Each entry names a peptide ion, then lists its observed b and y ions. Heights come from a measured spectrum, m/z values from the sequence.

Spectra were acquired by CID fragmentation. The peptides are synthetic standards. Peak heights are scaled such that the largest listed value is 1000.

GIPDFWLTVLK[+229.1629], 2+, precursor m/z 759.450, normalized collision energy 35
1347.787 , 10 y9
1142.625 , 170 b10
1135.708 , 20 y7
1029.540 , 240 b9
988.639 , 130 y6
930.472 , 80 b8
829.424 , 150 b7
802.560 , 230 y5
730.939 , 50 y10 2+
716.340 , 180 b6
689.476 , 370 y4
674.397 , 1000 y9 2+
625.871 , 20 y8 2+
588.428 , 200 y3
568.357 , 10 y7 2+
530.261 , 40 b5
489.360 , 760 y2
376.276 , 390 y1

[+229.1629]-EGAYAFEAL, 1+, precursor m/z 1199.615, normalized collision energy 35
1068.520 , 660 b8
997.483 , 1000 b7
868.440 , 450 b6
841.409 , 10 y8
721.372 , 510 b5
650.335 , 380 b4
487.271 , 170 b3
416.234 , 60 b2
359.213 , 30 b1

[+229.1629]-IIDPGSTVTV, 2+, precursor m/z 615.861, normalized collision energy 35
1012.588 , 1000 b8
913.519 , 150 b7
888.467 , 33 y9
812.472 , 83 b6
775.383 , 67 y8
725.440 , 17 b5
660.356 , 83 y7
571.365 , 167 b3
563.304 , 17 y6
506.282 , 783 y5
456.338 , 67 b2
419.250 , 33 y4
343.254 , 17 b1
318.202 , 33 y3
219.134 , 317 y2

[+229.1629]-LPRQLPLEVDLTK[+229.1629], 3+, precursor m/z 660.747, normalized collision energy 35
1390.826 , 20 b10
1176.730 , 40 b8
1143.682 , 50 y8
1047.688 , 30 b7
1046.630 , 10 y7
934.604 , 20 b6
933.545 , 60 y6
837.551 , 50 b5
819.493 , 340 y12 2+
804.503 , 190 y5
802.982 , 80 b12 2+
752.458 , 180 b11 2+
724.467 , 10 b4
705.434 , 240 y4
695.916 , 1000 b10 2+
638.403 , 150 b9 2+
628.887 , 50 y9 2+
596.408 , 30 b3
590.407 , 500 y3
588.869 , 570 b8 2+
572.345 , 40 y8 2+
524.347 , 100 b7 2+
477.323 , 250 y2
467.805 , 40 b6 2+
419.279 , 50 b5 2+
376.276 , 130 y1
362.737 , 30 b4 2+
343.254 , 90 b1
298.708 , 50 b3 2+

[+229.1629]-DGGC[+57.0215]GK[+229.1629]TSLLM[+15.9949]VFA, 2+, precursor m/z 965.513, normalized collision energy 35
1585.828 , 90 y13
1447.798 , 70 b10
1334.714 , 70 b9
1311.754 , 10 y10
1221.630 , 30 b8
1134.598 , 40 b7
1033.550 , 50 b6
920.989 , 360 b13 2+
897.475 , 30 y8
847.455 , 550 b12 2+
797.920 , 1000 b11 2+
793.418 , 20 y13 2+
724.403 , 750 b10 2+
676.292 , 30 b5
667.861 , 320 b9 2+
619.271 , 20 b4
611.319 , 100 b8 2+
567.802 , 40 b7 2+
459.240 , 10 b3
345.197 , 90 b1

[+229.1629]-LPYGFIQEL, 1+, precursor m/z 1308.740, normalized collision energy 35
1177.646 , 760 b8
1048.603 , 400 b7
966.493 , 1000 y8
920.544 , 470 b6
869.440 , 10 y7
807.460 , 460 b5
706.377 , 130 y6
660.392 , 120 b4
603.370 , 90 b3

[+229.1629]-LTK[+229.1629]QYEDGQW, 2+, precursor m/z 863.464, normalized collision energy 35
1393.773 , 20 b8
1383.674 , 40 y9
1336.751 , 20 b7
1282.627 , 20 y8
1221.724 , 20 b6
1092.682 , 20 b5
929.618 , 40 b4
801.560 , 30 b3
797.310 , 10 y6
761.419 , 460 b9 2+
697.390 , 90 b8 2+
668.879 , 1000 b7 2+
611.366 , 150 b6 2+
546.845 , 50 b5 2+
444.302 , 10 b2
343.254 , 30 b1

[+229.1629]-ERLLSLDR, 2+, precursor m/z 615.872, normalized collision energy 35
1056.625 , 1000 b7
941.598 , 20 b6
872.531 , 20 y7
741.482 , 20 b4
716.430 , 60 y6
628.398 , 10 b3
603.346 , 20 y5
528.816 , 330 b7 2+
515.314 , 60 b2
490.262 , 30 y4
471.303 , 50 b6 2+
436.769 , 100 y7 2+
414.761 , 10 b5 2+
403.230 , 10 y3
359.213 , 60 b1
290.146 , 10 y2
175.119 , 80 y1

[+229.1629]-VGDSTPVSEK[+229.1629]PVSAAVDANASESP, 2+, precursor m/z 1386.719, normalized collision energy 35
1983.116 , 60 b16
1887.950 , 70 y17
1884.048 , 60 b15
1813.011 , 70 b14
1800.918 , 20 y16
1741.974 , 40 b13
1671.875 , 100 y15
1654.942 , 190 b12
1555.873 , 20 b11
1458.820 , 390 b10
1329.187 , 1000 b23 2+
1314.617 , 90 y14
1285.671 , 590 b22 2+
1222.603 , 10 y23 2+
1221.150 , 170 b21 2+
1177.634 , 400 b20 2+
1142.115 , 430 b19 2+
1118.496 , 20 y12
1101.562 , 200 b9
1085.094 , 130 b18 2+
1049.575 , 880 b17 2+
1031.464 , 20 y11
992.062 , 280 b16 2+
972.520 , 50 b8
944.479 , 10 y17 2+
942.528 , 160 b15 2+
907.009 , 160 b14 2+
885.488 , 160 b7
871.490 , 90 b13 2+
827.974 , 120 b12 2+
786.419 , 10 b6
689.367 , 160 b5
675.294 , 20 y7
588.319 , 60 b4
501.287 , 390 b3

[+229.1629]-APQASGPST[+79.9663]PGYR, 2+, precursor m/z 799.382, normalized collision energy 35
1423.646 , 20 b12
1297.557 , 80 y12
1260.582 , 10 b11
1200.505 , 30 y11
1072.446 , 10 y10
1001.409 , 20 y9
925.494 , 20 b8
914.377 , 20 y8
857.355 , 20 y7
760.303 , 100 y6
741.409 , 940 b6
684.388 , 40 b5
649.282 , 30 y12 2+
597.356 , 40 b4
526.319 , 20 b3
492.257 , 1000 y4
338.182 , 20 y2
301.207 , 80 b1

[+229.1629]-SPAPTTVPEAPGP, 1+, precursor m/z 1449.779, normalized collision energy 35
1334.715 , 70 b12
1277.694 , 30 b11
1180.641 , 1000 b10
1133.584 , 90 y12
1109.604 , 380 b9
980.561 , 10 b8
965.494 , 50 y10
883.509 , 940 b7
784.440 , 280 b6
767.393 , 10 y8
683.393 , 60 b5
567.277 , 80 y6
485.292 , 50 b3

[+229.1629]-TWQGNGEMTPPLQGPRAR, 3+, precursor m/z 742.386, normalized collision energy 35
1234.572 , 385 b9
1133.525 , 269 b8
1092.627 , 58 y10
1026.020 , 404 b17 2+
1002.484 , 865 b7
991.580 , 481 y9
990.502 , 231 b16 2+
947.971 , 558 y17 2+
894.527 , 212 y8
873.442 , 173 b6
854.931 , 192 y16 2+
816.420 , 250 b5
797.474 , 58 y7
790.902 , 269 y15 2+
762.391 , 77 y14 2+
705.370 , 173 y13 2+
702.377 , 212 b4
684.390 , 135 y6
676.859 , 58 y12 2+
645.356 , 385 b3
612.338 , 654 y11 2+
556.331 , 115 y5
546.817 , 154 y10 2+
517.297 , 173 b2
499.310 , 58 y4
496.293 , 1000 y9 2+
447.767 , 135 y8 2+
399.241 , 38 y7 2+
342.699 , 38 y6 2+
331.218 , 135 b1
278.669 , 19 y5 2+
246.156 , 38 y2

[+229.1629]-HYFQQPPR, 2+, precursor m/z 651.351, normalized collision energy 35
1127.583 , 50 b7
1030.531 , 20 b6
935.473 , 1000 y7
933.478 , 780 b5
805.419 , 280 b4
772.410 , 470 y6
677.361 , 150 b3
625.342 , 180 y5
564.295 , 30 b7 2+
530.292 , 250 b2
515.769 , 20 b6 2+
497.283 , 90 y4
468.240 , 10 y7 2+
467.243 , 130 b5 2+
403.213 , 70 b4 2+
369.224 , 240 y3
367.229 , 340 b1
272.172 , 20 y2